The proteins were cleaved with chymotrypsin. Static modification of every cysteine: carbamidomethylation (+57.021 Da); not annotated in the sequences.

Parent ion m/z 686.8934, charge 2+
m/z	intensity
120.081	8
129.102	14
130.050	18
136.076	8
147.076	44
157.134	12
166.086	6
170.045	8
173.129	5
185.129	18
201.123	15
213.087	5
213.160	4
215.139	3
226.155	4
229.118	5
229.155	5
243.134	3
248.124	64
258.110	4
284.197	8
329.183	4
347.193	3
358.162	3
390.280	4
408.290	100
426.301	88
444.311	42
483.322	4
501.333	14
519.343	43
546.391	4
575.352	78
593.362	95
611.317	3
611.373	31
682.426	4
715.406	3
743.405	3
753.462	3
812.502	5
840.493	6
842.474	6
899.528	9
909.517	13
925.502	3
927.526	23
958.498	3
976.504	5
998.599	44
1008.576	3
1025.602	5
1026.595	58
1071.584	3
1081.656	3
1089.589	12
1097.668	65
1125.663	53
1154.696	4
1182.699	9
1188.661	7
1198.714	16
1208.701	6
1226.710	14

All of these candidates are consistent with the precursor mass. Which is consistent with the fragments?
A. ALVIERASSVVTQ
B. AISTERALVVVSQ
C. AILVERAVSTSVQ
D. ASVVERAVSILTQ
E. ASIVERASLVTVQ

Answer: A
Series b and y, matched ions: 15 for A, 5 for B, 7 for C, 4 for D and 5 for E.

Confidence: high, 99%
Ion assignments:
| m/z | ion |
|---|---|
| 147.076 | y1 |
| 248.124 | y2 |
| 347.193 | y3 |
| 976.504 | y9 |
| 1089.589 | y10 |
| 1188.661 | y11 |
| 185.129 | b2 |
| 284.197 | b3 |
| 682.426 | b6 |
| 753.462 | b7 |
| 840.493 | b8 |
| 927.526 | b9 |
| 1026.595 | b10 |
| 1125.663 | b11 |
| 1226.710 | b12 |
| 130.050 | y1-NH3 |
| 329.183 | y3-H2O |
| 958.498 | y9-H2O |
| 1071.584 | y10-H2O |
| 909.517 | b9-H2O |
| 1008.576 | b10-H2O |
| 1208.701 | b12-H2O |
| 157.134 | a2 |
| 812.502 | a8 |
| 899.528 | a9 |
| 998.599 | a10 |
| 1097.668 | a11 |
| 1198.714 | a12 |